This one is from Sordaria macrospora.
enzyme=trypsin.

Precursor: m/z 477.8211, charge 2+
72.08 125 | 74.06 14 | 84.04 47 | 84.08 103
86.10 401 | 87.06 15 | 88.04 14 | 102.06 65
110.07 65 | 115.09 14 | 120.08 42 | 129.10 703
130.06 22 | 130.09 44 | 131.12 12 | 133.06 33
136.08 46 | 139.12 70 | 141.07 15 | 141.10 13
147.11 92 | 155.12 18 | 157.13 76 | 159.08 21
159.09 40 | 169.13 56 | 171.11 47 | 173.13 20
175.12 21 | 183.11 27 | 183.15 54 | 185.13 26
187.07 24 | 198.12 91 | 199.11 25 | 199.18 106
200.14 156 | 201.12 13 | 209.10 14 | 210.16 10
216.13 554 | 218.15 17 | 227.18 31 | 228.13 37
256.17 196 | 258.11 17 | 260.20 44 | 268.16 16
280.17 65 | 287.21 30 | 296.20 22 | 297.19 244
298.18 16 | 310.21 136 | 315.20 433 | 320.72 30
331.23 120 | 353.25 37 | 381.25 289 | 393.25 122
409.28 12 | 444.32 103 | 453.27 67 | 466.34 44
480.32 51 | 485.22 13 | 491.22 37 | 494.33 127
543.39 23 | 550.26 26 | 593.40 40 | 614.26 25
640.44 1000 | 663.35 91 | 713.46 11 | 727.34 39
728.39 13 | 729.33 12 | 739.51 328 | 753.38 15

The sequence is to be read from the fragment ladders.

Precursor at m/z 477.8211 and 2+, hence neutral mass 953.628 Da.

The y ions, taken from the C-terminus, build up from water plus a proton (19.018):
y1 147.11: +128.09 = K
y2 260.20: +113.09 = L/I
y3 331.23: +71.03 = A
y4 444.32: +113.09 = L/I
y5 543.39: +99.07 = V
y6 640.44: +97.05 = P
y7 739.51: +99.07 = V
Subtract the last y ion from the whole peptide (MH+): 215.12 = tentatively K + S, order unknown

b series, read from the N-terminus, starting from a proton (1.007):
b2 216.13: +215.12 = tentatively K + S, order unknown
b3 315.20: +99.07 = V

From these steps alone: [215.12]VPVLALK. Leu and Ile weigh the same, so both are written L.

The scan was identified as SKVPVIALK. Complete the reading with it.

Gap 215.12 -> SK (215.127)
Peptide mass: 953.627 Da (calculated).

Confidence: secure, 99%
Annotation:
mz,ion
72.08,Imm-V
84.08,Imm-K-NH3
86.10,Imm-L/I
129.10,y1-H2O
130.09,y1-NH3
147.11,y1
157.13,IA-CO internal
185.13,IA internal
198.12,b2-H2O
199.11,b2-NH3
216.13,b2
256.17,b5++
260.20,y2
287.21,a3
296.20,VPV internal
297.19,b3-H2O
298.18,b3-NH3
310.21,PVI internal
315.20,b3
320.72,y6++
331.23,y3
381.25,PVIA internal
409.28,VPVI internal
444.32,y4
494.33,PVIAL internal
543.39,y5
640.44,y6
739.51,y7